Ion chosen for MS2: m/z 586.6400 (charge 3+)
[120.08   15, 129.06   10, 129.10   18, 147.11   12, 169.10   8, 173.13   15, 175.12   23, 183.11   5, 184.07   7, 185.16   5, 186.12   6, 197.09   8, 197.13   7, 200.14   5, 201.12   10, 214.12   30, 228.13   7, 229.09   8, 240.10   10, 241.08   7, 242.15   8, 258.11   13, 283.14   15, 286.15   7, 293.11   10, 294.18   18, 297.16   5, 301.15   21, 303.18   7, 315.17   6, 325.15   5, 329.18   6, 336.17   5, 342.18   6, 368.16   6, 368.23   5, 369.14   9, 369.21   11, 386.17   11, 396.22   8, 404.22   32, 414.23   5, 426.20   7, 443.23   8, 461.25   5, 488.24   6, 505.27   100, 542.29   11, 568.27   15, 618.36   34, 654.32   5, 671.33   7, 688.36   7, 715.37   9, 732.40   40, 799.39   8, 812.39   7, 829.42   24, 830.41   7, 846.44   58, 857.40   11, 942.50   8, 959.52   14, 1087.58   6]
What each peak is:
internal-SL-CO	173.13
y1	175.12
internal-SL-H2O	183.11
a2	186.12
b2-NH3	197.09
internal-IN-CO	200.14
internal-SL	201.12
b2	214.12
internal-IN	228.13
internal-NN	229.09
internal-QE-H2O	240.10
internal-LQ	242.15
internal-QE	258.11
b3-H2O	283.14
y2-NH3	286.15
internal-NSL-H2O	297.16
b3	301.15
y2	303.18
internal-NSL	315.17
internal-SLQ	329.18
internal-INN	342.18
internal-QEQ-H2O	368.16
internal-QEQ	386.17
b4-H2O	396.22
y3	404.22
b4	414.23
y4-NH3	488.24
y4	505.27
b5	542.29
y5	618.36
b6	671.33
y6-NH3	715.37
y6	732.40
b7	799.39
y7-NH3	829.42
y7	846.44
y8-NH3	942.50
y8	959.52
y9	1087.58
Possible sequences:
- VNSLQEQINNLTTQR [99%]
Monoisotopic mass: 1756.9068 Da | Precursor error: -4.9 ppm | Bond coverage: 13 of 14

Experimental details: Digestion of the proteins employed trypsin. Recorded with HCD fragmentation (instrument: Orbitrap Exploris 480).